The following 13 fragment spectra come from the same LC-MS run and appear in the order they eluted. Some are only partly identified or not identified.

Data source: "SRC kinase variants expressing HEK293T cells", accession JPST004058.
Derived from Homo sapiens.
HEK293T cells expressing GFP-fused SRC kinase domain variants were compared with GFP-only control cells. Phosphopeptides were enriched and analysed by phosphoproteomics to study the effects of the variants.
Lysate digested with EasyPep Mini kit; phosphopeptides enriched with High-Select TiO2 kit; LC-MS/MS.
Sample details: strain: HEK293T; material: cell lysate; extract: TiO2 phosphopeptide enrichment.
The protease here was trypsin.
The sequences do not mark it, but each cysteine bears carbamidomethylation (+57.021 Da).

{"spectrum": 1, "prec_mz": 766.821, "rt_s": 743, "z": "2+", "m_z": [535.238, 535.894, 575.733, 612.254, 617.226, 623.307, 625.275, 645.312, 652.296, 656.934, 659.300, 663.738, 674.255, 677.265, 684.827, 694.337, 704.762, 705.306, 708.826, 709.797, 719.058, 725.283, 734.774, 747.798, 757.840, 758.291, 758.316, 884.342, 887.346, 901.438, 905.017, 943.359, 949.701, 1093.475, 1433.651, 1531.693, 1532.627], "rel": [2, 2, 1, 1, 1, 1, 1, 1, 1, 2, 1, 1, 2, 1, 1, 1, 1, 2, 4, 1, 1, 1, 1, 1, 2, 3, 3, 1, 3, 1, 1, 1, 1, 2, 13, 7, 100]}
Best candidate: GKSS(ph)PICSTTGDDK
Estimated probability: 45%
Other candidates: GKS(ph)SPICSTTGDDK - 10%
Fragment assignments (top candidate): 1532.627 prec, 758.316 prec-17^2, 1093.475 y10, 705.306 y7-18, 674.255 y12^2, 535.238 y5, 625.275 y12-98^2

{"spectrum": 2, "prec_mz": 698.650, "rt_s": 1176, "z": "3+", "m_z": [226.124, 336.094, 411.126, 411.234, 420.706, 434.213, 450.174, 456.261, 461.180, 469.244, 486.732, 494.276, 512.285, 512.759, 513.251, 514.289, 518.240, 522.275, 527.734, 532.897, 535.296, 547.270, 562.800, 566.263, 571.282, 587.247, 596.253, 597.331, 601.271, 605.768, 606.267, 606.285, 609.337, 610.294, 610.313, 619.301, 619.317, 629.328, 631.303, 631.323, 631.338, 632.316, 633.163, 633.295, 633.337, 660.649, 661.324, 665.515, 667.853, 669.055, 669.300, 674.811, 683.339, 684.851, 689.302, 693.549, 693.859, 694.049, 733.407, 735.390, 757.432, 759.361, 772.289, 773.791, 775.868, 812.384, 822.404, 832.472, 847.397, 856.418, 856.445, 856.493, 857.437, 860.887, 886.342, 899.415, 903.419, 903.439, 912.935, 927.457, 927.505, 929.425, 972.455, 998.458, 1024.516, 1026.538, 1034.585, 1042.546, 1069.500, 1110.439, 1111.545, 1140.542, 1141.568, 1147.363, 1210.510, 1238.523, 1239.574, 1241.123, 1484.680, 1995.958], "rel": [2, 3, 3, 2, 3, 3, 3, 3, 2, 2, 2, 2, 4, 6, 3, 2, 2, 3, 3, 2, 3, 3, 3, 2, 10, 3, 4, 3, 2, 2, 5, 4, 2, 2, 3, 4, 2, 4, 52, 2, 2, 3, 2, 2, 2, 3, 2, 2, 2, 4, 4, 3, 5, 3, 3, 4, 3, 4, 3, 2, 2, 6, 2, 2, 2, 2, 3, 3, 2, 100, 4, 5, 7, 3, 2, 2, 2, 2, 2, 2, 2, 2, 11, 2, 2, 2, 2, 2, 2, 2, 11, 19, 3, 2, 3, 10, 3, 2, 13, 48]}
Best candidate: AKTQT(ph)PPVS(ph)PAPQPTEER
Estimated probability: 60%
Other candidates: AKT(ph)QTPPVS(ph)PAPQPTEER - 25%
Fragment assignments (top candidate): 856.418 y7, 631.303 y5, 1140.542 b11-98, 1484.680 y13, 972.455 b9-98, 1238.523 b11, 759.361 y6, 512.759 y9^2, 683.339 b13-98^2, 512.285 b5-98, 596.253 y10^2, 619.301 b12-98^2, 411.126 int TQT(ph), 693.859 y13-98^2, 547.270 y10-98^2, 689.302 b6-18, 336.094 int S(ph)PA, 587.247 y10-18^2, 461.180 int PPVS(ph), 609.337 b6-98, 486.732 b9-98^2, 1069.500 b10-98, 1024.516 y9, 903.439 b8, 927.457 y8, 411.234 b4-18

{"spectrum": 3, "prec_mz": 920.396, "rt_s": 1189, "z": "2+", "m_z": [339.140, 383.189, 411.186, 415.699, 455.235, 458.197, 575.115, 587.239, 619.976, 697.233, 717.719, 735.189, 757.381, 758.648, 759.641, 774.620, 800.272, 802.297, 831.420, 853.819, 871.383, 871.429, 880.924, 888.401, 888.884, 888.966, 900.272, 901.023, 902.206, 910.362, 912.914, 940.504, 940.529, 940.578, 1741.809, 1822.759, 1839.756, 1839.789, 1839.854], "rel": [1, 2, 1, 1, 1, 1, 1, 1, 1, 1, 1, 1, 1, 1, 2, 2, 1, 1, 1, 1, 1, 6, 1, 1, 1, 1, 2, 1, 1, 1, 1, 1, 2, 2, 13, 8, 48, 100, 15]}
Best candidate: NHSGS(ph)RT(ph)PPVALNSSR
Estimated probability: 50%
Fragment assignments: 1839.789 prec, 900.272 b7, 940.529 y9, 339.140 b3, 802.297 b7-98

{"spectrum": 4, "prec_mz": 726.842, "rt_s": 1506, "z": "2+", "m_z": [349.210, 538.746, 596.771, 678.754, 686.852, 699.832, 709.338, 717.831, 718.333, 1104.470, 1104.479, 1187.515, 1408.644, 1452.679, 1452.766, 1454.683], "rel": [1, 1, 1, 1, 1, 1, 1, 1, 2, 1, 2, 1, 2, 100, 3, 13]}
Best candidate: IFREDY(ph)SITTK
Estimated probability: 55%
Fragment assignments: 1452.679 prec, 1104.479 b8, 718.333 prec-17^2, 596.771 y9^2, 717.831 prec-18^2, 1187.515 b9-18, 349.210 y3

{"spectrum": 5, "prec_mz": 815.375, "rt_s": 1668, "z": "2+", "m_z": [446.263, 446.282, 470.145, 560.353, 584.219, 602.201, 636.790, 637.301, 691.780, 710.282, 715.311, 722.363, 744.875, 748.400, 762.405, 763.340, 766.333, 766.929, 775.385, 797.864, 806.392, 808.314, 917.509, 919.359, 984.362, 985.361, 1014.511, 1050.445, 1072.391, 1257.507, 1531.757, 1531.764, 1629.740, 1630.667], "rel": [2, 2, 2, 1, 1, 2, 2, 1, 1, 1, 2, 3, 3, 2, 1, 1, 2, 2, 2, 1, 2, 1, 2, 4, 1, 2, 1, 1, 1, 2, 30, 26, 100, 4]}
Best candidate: DLES(ph)TSRDSLALDK
Estimated probability: 40%
Other candidates: DLESTS(ph)RDSLALDK - 40%; DLEST(ph)SRDSLALDK - 10%
Fragment assignments (top candidate): 1629.740 prec, 636.790 y11^2, 917.509 y8, 446.263 y4, 985.361 b8 M+1, 984.362 b8

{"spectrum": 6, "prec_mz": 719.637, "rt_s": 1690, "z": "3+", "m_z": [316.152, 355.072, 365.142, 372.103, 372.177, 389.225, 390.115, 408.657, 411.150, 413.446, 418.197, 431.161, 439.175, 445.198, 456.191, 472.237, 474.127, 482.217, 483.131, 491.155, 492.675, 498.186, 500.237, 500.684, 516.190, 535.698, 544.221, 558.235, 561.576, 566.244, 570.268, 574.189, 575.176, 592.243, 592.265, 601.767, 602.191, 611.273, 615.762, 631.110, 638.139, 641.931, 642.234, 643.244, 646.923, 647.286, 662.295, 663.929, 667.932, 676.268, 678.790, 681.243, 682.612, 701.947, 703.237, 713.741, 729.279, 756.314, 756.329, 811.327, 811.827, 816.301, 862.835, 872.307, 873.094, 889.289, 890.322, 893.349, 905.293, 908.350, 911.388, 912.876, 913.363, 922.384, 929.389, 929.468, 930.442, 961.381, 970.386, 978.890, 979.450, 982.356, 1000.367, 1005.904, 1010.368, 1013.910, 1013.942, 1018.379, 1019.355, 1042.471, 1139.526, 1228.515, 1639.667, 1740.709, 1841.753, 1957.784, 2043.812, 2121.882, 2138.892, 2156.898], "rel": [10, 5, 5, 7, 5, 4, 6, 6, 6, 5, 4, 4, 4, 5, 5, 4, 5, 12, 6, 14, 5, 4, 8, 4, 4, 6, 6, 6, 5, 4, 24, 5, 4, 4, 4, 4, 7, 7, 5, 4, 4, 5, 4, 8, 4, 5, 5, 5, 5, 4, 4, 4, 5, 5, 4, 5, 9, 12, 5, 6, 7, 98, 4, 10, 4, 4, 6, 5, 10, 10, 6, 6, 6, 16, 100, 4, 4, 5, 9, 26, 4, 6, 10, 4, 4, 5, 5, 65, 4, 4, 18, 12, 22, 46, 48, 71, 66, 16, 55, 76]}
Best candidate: LSDTTEY(ph)QPILSSY(ph)SHR
Estimated probability: 99%
Calculated monoisotopic mass: 2155.8864 Da
Fragment assignments: 929.389 y7, 816.301 y6, 2156.898 prec, 2043.812 y16, 1018.379 b8, 1841.753 y14, 1740.709 y13, 978.890 y15^2, 570.268 y9^2, 1639.667 y12, 1139.526 y9, 1228.515 b10, 316.152 b3, 872.307 b7-18, 1000.367 b8-18, 729.279 y5, 970.386 y15-17^2, 500.237 b5-18, 602.191 int TEY(ph)Q, 811.827 y12-17^2, 890.322 b7, 911.388 y7-18, 408.657 y6^2, 811.327 y12-18^2, 912.876 y14-17^2, 365.142 y5^2, 456.191 y7-18^2, 474.127 int TEY(ph), 647.286 b6, 1013.910 y16-17^2, 575.176 int TTEY(ph), 642.234 y4, 1042.471 y8

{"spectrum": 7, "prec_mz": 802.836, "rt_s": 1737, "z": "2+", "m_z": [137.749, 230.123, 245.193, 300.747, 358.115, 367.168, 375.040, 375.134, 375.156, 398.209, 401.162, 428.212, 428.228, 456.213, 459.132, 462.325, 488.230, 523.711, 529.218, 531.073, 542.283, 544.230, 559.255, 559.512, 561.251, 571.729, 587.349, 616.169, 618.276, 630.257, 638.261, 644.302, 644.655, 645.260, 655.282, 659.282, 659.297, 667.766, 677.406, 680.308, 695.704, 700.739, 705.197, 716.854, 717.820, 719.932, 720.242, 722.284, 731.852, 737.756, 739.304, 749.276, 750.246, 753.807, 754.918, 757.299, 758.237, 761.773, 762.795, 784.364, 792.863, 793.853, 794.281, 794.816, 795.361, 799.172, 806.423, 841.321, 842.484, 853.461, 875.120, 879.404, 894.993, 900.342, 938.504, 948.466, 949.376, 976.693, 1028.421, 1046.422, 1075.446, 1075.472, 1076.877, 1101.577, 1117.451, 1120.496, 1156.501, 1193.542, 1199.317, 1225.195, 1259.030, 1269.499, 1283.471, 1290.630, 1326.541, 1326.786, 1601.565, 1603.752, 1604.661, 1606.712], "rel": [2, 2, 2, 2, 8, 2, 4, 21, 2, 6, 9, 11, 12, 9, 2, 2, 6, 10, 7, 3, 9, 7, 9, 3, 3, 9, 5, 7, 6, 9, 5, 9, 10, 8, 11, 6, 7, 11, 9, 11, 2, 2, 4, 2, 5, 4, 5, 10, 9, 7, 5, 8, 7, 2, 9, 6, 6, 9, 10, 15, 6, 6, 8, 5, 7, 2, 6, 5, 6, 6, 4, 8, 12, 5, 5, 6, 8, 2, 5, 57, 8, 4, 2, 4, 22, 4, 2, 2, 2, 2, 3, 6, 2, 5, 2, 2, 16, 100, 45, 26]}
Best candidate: MDQIAPESDY(ph)SLR
Estimated probability: 90%
Calculated monoisotopic mass: 1603.6589 Da
Fragment assignments: 1046.422 y8, 1604.661 prec, 1117.451 y9, 375.134 b3, 523.711 y8^2, 559.255 b5, 949.376 y7, 618.276 y4, 1028.421 y8-18

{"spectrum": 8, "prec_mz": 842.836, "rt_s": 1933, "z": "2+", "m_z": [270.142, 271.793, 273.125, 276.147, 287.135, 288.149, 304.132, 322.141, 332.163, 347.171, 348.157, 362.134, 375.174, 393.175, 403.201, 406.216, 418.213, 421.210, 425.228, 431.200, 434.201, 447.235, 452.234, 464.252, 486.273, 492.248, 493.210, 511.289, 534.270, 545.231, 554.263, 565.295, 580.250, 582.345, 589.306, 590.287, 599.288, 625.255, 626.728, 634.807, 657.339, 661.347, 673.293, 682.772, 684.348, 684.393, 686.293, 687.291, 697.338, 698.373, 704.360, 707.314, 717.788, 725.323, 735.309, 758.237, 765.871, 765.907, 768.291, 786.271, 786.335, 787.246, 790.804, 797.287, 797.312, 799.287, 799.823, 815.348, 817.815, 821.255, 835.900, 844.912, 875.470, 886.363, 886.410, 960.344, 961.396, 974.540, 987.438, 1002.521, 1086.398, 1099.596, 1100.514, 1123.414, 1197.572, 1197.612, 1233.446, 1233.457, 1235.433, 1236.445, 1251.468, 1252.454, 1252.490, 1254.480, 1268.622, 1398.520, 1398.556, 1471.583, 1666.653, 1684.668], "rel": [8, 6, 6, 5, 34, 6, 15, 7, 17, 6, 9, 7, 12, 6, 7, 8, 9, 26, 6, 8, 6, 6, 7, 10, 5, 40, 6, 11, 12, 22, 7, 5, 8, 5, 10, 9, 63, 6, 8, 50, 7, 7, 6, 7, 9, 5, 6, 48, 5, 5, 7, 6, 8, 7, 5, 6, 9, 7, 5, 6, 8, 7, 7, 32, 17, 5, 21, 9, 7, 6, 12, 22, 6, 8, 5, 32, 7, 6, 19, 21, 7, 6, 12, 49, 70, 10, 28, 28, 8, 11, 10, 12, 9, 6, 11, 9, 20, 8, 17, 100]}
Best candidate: SQAFQYYY(ph)ESYR
Estimated probability: 90%
Other candidates: SQAFQYYYESY(ph)R - 5%
Calculated monoisotopic mass: 1683.6607 Da
Fragment assignments (top candidate): 1684.668 prec, 1123.414 y7, 287.135 b3, 960.344 y6, 797.287 y5, 1233.457 y8-18, 545.231 b5-17, 1398.556 y9, 1251.468 y8, 725.323 b6, 554.263 y4, 790.804 y11-17^2, 707.314 b6-18, 434.201 b4

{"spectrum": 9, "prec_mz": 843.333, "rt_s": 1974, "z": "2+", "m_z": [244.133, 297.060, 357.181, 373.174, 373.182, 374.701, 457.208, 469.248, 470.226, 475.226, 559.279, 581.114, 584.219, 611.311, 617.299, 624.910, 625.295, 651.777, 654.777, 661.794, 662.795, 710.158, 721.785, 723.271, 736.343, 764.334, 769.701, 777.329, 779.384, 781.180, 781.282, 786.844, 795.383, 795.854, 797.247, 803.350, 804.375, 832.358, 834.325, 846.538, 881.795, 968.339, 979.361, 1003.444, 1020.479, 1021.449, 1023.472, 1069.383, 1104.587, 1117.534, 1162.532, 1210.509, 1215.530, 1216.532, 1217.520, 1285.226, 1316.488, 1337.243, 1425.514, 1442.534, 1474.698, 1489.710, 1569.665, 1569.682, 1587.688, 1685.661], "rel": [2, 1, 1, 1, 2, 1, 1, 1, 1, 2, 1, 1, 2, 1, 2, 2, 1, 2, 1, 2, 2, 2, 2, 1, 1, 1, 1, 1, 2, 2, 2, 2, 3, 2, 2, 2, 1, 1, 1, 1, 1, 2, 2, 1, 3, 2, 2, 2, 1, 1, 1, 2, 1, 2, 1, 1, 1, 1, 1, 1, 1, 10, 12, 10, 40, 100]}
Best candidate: DKEPFTFSS(ph)PAS(ph)GR
Estimated probability: 35%
Other candidates: DKEPFTFS(ph)S(ph)PASGR - 35%; DKEPFTFS(ph)SPAS(ph)GR - 15%
Fragment assignments (top candidate): 968.339 y8, 1021.449 b9-98, 1216.532 y11-98 M+1, 617.299 b5, 244.133 b2, 721.785 y12^2, 1069.383 y9, 777.329 y13-17^2, 1215.530 y11-98, 469.248 y5-98, 373.174 b3, 834.325 prec-18^2, 723.271 y7-98, 1425.514 y12-17, 1442.534 y12, 470.226 b4

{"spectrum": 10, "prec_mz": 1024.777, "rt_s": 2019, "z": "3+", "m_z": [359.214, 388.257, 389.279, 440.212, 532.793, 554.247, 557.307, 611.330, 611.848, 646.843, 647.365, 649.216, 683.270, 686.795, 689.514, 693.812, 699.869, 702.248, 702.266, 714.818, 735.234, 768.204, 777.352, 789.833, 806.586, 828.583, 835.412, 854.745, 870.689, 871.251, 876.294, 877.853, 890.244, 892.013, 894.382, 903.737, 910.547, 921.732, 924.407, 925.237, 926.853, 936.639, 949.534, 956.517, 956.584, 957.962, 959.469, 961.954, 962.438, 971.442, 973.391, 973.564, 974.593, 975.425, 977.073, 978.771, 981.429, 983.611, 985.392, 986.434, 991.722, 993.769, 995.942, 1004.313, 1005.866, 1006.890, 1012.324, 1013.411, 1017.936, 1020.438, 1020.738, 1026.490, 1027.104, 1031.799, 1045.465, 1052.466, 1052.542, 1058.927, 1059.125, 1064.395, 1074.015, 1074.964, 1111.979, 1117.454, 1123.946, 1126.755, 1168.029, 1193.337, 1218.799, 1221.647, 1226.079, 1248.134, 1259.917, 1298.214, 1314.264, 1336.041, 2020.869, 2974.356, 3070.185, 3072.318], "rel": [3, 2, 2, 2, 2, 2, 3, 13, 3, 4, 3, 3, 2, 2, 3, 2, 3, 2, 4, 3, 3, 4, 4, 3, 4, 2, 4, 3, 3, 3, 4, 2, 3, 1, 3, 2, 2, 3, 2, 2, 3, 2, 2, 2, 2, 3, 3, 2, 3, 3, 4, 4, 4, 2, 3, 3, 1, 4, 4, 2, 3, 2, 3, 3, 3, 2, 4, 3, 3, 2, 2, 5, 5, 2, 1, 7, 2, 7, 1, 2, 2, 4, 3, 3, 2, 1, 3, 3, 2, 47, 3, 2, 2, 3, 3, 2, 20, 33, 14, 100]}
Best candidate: SHVEDGDIAGAPAS(ph)S(ph)PEAPPAEQDPVQLK
Estimated probability: 90%
Calculated monoisotopic mass: 3071.3162 Da
Fragment assignments: 3072.318 prec, 1221.647 y11, 2020.869 y18, 611.330 y11^2, 1058.927 b21^2, 1052.466 b11, 1074.964 y20^2, 646.843 y12^2, 440.212 int QDPV, 956.517 y8, 924.407 b9, 388.257 y3, 961.954 y18-98^2, 981.429 b10

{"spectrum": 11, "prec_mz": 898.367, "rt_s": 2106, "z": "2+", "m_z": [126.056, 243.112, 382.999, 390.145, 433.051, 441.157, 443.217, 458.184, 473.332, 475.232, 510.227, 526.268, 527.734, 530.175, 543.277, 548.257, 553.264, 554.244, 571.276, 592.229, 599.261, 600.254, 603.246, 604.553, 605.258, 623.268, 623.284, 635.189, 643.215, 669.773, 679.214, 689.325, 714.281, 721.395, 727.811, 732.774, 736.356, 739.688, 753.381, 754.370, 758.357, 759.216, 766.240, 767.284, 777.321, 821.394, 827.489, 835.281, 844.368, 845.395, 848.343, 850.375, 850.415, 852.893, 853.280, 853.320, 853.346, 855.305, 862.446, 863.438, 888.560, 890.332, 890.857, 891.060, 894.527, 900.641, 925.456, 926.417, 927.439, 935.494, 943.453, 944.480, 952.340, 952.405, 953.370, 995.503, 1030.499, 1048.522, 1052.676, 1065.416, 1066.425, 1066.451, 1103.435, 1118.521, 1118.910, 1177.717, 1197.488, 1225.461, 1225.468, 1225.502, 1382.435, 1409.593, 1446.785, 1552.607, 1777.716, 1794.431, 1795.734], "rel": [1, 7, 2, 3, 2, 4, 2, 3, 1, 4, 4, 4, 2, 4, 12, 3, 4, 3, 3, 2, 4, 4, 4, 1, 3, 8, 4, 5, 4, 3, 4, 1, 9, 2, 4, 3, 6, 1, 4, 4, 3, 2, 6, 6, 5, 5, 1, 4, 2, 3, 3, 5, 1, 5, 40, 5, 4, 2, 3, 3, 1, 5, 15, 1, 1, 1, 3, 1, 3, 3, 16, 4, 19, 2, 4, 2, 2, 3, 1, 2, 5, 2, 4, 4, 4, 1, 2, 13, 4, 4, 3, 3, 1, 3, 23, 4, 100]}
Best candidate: QDVDLCLVSSCEY(ph)K
Estimated probability: 99%
Calculated monoisotopic mass: 1794.7206 Da
Fragment assignments: 1795.734 prec, 853.280 y6, 952.340 y7, 943.453 b8, 1225.461 y9, 543.277 a5, 714.281 b6-17, 766.240 y5, 679.214 y4, 553.264 b5-18, 441.157 b4-17, 835.281 y6-18, 669.773 y10^2, 554.244 b5-17, 390.145 y2, 571.276 b5, 925.456 b8-18, 458.184 b4, 1065.416 y8, 1030.499 b9, 926.417 b8-17

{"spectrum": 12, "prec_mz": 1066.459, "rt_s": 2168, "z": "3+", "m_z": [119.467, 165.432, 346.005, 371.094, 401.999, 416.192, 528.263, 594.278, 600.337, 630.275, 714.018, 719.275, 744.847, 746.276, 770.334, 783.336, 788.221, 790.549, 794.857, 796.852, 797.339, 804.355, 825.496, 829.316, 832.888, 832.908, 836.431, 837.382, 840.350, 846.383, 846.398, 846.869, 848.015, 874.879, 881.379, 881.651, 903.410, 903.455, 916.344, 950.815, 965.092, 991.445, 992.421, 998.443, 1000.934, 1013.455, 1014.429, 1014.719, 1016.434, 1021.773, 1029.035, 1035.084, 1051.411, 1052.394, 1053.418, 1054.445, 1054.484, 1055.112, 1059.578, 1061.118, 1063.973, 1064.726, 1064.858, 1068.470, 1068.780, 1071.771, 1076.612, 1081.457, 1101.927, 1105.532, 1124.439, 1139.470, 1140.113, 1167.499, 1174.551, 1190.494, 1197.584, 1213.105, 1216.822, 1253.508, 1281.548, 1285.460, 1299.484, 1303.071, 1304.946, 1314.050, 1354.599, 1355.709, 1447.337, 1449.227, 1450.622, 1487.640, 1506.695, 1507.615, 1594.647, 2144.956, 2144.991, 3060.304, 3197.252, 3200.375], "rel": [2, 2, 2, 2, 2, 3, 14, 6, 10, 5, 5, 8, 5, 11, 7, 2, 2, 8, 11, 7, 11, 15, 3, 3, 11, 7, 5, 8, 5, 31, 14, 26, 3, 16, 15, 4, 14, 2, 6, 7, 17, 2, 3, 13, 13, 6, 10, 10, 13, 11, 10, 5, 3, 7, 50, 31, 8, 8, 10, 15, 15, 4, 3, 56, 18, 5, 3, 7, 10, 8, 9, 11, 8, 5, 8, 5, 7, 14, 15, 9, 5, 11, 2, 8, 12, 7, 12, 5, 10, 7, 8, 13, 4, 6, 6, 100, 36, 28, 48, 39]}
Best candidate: YTELPHGAIS(ph)EDQAVGPADIPCDSTGQTST
Estimated probability: 30%
Other candidates: Y(ph)TELPHGAISEDQAVGPADIPCDSTGQTST - 25%
Fragment assignments (top candidate): 2144.956 b20, 1053.418 y10, 846.383 b15^2, 3060.304 b29-18, 874.879 b16^2, 1063.973 b20-18^2, 1487.640 b28-17^2, 1016.434 b19^2, 594.278 y6, 1281.548 y12

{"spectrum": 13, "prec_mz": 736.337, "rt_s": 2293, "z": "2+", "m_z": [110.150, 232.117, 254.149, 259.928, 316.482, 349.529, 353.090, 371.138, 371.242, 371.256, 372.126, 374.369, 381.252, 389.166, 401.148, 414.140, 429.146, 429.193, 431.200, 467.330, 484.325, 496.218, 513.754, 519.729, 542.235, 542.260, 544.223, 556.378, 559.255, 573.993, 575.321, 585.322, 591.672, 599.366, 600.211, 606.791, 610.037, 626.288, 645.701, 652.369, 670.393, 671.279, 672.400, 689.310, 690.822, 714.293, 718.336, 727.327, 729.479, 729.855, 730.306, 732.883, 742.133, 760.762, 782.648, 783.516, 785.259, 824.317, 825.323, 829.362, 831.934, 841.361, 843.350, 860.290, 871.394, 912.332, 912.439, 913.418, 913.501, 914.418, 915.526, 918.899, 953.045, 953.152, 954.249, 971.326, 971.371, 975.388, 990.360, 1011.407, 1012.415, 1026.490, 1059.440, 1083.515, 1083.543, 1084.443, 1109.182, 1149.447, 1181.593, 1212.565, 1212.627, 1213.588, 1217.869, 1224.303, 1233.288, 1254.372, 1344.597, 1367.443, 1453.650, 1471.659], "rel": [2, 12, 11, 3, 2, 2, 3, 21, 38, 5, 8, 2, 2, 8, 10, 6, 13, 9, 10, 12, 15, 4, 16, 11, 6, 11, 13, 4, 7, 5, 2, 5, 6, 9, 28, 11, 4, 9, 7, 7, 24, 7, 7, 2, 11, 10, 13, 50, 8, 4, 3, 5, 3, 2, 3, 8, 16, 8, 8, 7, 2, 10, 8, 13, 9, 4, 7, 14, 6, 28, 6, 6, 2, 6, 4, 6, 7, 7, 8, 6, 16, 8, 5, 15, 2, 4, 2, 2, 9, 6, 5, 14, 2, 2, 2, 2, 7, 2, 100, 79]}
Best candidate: QMEGIY(ph)ADIPVR
Estimated probability: 99%
Calculated monoisotopic mass: 1470.6578 Da
Fragment assignments: 1471.659 prec, 727.327 prec-18^2, 371.242 y3, 670.393 y6, 371.138 b3-18, 785.259 b6-17, 513.754 y8^2, 484.325 y4, 1083.515 y9, 913.418 y7, 429.146 b4-17, 606.791 y10^2, 542.260 y9^2, 372.126 b3-17, 1026.490 y8, 559.255 b5, 652.369 y6-18, 542.235 b5-17, 971.326 b8-17, 1212.565 y10, 414.140 int GIY(ph)